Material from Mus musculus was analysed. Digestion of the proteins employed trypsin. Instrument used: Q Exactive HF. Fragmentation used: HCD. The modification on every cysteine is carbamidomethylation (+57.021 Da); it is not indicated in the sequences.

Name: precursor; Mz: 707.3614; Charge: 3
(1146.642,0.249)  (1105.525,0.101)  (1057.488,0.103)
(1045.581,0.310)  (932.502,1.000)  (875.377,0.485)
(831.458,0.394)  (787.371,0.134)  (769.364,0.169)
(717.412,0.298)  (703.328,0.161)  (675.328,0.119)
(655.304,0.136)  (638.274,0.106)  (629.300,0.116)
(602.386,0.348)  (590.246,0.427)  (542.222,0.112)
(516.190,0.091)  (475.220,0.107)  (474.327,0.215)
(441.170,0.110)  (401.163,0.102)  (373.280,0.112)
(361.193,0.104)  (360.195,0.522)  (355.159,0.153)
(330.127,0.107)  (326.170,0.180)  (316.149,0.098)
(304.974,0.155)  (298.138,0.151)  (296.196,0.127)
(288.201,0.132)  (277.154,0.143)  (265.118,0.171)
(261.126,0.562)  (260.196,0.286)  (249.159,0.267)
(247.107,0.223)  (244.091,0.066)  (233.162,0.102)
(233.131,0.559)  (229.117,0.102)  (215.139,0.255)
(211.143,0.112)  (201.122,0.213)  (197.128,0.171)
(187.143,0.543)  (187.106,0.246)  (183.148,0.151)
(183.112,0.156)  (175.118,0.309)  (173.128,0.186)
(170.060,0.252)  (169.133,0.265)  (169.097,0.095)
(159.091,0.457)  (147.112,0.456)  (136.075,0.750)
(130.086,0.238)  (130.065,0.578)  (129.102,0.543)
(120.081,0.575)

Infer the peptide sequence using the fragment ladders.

Precursor m/z 707.3614, charge 3+, neutral mass 2119.062 Da.

y ladder, read from the C-terminal end, beginning with water plus a proton (19.018):
y1 147.112: +128.094 = K
y2 260.196: +113.084 = L/I
y3 373.280: +113.084 = L/I
y4 474.327: +101.047 = T
y 602.386: +128.059 = tentatively Q, or A + G, order unknown
y 717.412: +115.026 = D
y 831.458: +114.046 = N
y 932.502: +101.044 = T
y 1045.581: +113.079 = L/I
y 1146.642: +101.061 = T
Final y -> MH+: 973.43 = an unread stretch

b-ion series, N-terminus onward, starting at 1.007 (a proton):
b2 261.126: +260.119 = tentatively L/I + M(+15.99), or P + Y, order unknown
b3 360.195: +99.069 = V
b4 475.220: +115.025 = D
b5 590.246: +115.026 = D
b6 703.328: +113.082 = L/I
b8 875.377: +172.049 = tentatively D + G, order unknown

From b 875.377, y 1146.642 and the neutral mass: 99.06 = V

Partial sequence: [gap 260.119]VDDL[gap 172.049]VTLTND[gap 128.059]TLLK. Read L as L or I.

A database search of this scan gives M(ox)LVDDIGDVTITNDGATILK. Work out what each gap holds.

The gap of 260.119 is M(ox)L, calculated 260.119.
The gap of 172.049 is GD, calculated 172.048.
The gap of 128.059 is GA, calculated 128.059.
Peptide mass: 2119.072 Da (calculated).

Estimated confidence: very strong, 99%
What each peak is:
932.50 → y9
261.13 → b2
233.13 → a2
129.10 → y1-H2O
187.14 → y3++
360.20 → b3
875.38 → b8
147.11 → y1
590.25 → b5
831.46 → y8
602.39 → y6
1045.58 → y10
717.41 → y7
260.20 → y2
215.14 → internal TI
1146.64 → y11
130.09 → y1-NH3
474.33 → y4
201.12 → internal VT
173.13 → internal VT-CO
197.13 → b2-CH4SO
703.33 → b6
183.11 → internal VT-H2O
298.14 → internal DVT-H2O
296.20 → b3-CH4SO
373.28 → y3
475.22 → b4
330.13 → internal VDD
1057.49 → b10-H2O
401.16 → internal DDIG
229.12 → internal DI
316.15 → internal DVT
244.09 → internal DGA